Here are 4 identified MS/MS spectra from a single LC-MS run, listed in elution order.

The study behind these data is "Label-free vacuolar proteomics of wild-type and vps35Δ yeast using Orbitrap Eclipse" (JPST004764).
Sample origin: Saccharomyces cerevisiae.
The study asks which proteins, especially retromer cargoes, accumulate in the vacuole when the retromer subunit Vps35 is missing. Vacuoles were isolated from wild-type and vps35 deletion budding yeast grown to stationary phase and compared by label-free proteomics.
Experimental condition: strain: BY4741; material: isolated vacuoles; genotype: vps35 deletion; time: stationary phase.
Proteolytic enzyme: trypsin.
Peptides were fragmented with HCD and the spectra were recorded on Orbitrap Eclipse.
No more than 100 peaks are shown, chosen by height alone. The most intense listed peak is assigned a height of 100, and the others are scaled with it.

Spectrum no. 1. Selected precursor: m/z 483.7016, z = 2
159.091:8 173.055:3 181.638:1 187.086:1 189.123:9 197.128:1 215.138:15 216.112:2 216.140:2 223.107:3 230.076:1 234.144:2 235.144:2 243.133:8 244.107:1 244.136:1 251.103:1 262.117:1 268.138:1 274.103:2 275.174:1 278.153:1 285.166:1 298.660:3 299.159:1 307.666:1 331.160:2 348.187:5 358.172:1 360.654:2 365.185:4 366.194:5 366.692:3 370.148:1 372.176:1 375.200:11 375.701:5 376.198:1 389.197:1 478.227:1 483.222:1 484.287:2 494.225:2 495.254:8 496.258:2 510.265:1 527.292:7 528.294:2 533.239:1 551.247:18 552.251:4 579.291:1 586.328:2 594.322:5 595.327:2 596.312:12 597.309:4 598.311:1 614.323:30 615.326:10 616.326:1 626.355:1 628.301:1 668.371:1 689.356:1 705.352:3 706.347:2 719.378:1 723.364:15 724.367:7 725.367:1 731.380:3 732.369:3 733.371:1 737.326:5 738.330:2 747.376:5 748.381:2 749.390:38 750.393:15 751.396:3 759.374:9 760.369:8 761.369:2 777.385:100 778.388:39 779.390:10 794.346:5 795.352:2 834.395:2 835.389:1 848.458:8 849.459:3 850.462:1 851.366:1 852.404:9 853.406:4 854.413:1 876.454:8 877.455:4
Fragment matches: 159.091 -> Imm-W; 173.055 -> b2; 230.076 -> b3; 278.153 -> y2; 360.654 -> y6-NH3 2+; 365.185 -> y3; 494.225 -> y4; 533.239 -> y5-H2O; 551.247 -> y5; 552.251 -> y5 isotope; 737.326 -> y6; 738.330 -> y6 isotope; 794.346 -> y7; 795.352 -> y7 isotope; 851.366 -> y8
ID: DGGWGESMK, strong, 90%
Formula: C40H59N11O15S
Calculated monoisotopic mass: 965.3913 Da
Precursor error: -2.7 ppm
Backbone bonds with an ion: 7 of 8
Protein: Lanosterol synthase ERG7 (ERG7, P38604)
Probable second peptide in the scan: LEEVFNSK [z=2] - 234.144 -> y2; 243.133 -> b2; 348.187 -> y3; 372.176 -> b3; 495.254 -> y4; 594.322 -> y5; 723.364 -> y6; 852.404 -> y7

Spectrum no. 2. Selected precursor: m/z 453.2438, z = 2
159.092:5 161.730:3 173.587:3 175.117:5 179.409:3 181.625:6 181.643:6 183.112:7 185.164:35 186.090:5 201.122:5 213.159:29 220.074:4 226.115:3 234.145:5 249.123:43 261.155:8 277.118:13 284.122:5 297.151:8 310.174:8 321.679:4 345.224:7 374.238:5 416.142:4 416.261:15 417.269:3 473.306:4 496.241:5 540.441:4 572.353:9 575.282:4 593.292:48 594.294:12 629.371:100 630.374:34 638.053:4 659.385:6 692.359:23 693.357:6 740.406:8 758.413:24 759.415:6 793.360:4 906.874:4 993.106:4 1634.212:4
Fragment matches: 175.117 -> y1; 249.123 -> a2; 277.118 -> b2; 345.224 -> y3; 416.261 -> y4; 417.269 -> y4 isotope; 572.353 -> y6; 629.371 -> y7; 630.374 -> y7 isotope; 740.406 -> y8-H2O; 758.413 -> y8; 759.415 -> y8 isotope
ID: FEGGVAGIR, very strong, 99%
Formula: C40H64N12O12
Calculated monoisotopic mass: 904.4767 Da
Precursor error: -4.0 ppm
Backbone bonds with an ion: 6 of 8
Protein: Repression factor of MSEs protein 1 (RFM1, Q12192)

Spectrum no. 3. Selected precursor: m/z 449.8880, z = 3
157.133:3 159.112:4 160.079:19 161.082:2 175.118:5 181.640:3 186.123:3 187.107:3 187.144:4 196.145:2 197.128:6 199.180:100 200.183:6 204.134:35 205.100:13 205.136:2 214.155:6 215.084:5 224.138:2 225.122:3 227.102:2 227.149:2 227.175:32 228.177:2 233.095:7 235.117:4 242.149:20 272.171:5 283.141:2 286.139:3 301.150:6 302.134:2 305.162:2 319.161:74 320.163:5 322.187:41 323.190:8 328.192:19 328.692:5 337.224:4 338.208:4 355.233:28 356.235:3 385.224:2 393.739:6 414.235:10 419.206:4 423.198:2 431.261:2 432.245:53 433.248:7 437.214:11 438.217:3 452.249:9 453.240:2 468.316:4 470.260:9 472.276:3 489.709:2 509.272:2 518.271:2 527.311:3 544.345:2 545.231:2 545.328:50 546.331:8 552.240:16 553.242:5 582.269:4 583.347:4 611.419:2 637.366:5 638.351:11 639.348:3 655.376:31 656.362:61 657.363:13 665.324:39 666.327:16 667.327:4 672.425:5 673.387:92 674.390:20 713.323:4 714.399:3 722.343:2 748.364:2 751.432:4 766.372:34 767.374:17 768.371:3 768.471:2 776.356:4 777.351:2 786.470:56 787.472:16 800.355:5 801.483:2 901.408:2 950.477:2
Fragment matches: 175.118 -> y1; 197.128 -> b2; 224.138 -> b4 2+; 272.171 -> y2; 419.206 -> y3; 518.271 -> y4-CH4SO; 582.269 -> y4; 950.477 -> y8-CH4SO
ID: VPHIGDFYM(ox)PR, strong, 90%
Formula: C62H90N16O16S
Calculated monoisotopic mass: 1346.6441 Da
Precursor error: -1.5 ppm
Backbone bonds with an ion: 6 of 10
Protein: ISWI one complex protein 3 (IOC3, P43596)

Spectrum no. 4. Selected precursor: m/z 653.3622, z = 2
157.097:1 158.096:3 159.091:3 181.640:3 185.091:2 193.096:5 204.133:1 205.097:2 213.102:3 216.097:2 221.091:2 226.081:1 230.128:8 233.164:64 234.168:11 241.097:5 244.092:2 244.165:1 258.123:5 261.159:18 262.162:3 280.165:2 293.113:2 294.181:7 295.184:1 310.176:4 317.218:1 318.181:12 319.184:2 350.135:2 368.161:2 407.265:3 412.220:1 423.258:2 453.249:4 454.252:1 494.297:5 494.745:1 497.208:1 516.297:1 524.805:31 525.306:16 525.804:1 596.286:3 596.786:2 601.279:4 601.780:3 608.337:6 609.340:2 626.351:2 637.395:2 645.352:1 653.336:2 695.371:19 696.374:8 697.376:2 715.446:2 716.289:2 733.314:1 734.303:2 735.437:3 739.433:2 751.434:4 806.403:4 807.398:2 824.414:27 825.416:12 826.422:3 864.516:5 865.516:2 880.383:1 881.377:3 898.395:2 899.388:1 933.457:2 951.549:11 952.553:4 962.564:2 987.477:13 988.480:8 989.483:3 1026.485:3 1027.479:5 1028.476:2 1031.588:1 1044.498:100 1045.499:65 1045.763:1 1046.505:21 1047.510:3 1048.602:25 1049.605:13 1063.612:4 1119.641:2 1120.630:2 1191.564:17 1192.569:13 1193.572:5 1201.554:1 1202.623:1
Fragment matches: 159.091 -> Imm-W; 230.128 -> a2; 258.123 -> b2; 310.176 -> y2; 412.220 -> internal-PSLN; 423.258 -> y3; 524.805 -> y9 2+; 525.306 -> y9 2+ isotope; 525.804 -> y9 2+ 2nd isotope; 626.351 -> internal-PSLNTI; 637.395 -> y5; 751.434 -> y6; 864.516 -> y7; 865.516 -> y7 isotope; 951.549 -> y8; 952.553 -> y8 isotope; 1048.602 -> y9; 1049.605 -> y9 isotope; 1119.641 -> y10
ID: WAPSLNTIIYK, very strong, 99%
Formula: C63H96N14O16
Calculated monoisotopic mass: 1304.7129 Da
Precursor error: -2.3 ppm
Backbone bonds with an ion: 8 of 10
Protein: Nuclear protein STH1/NPS1 (STH1, P32597)
Probable second peptide in the scan: LFGYESNSLFK [z=2] - 261.159 -> b2; 294.181 -> y2; 318.181 -> b3; 407.265 -> y3; 494.297 -> y4; 608.337 -> y5; 695.371 -> y6; 824.414 -> y7; 898.395 -> b8; 987.477 -> y8; 1044.498 -> y9; 1191.564 -> y10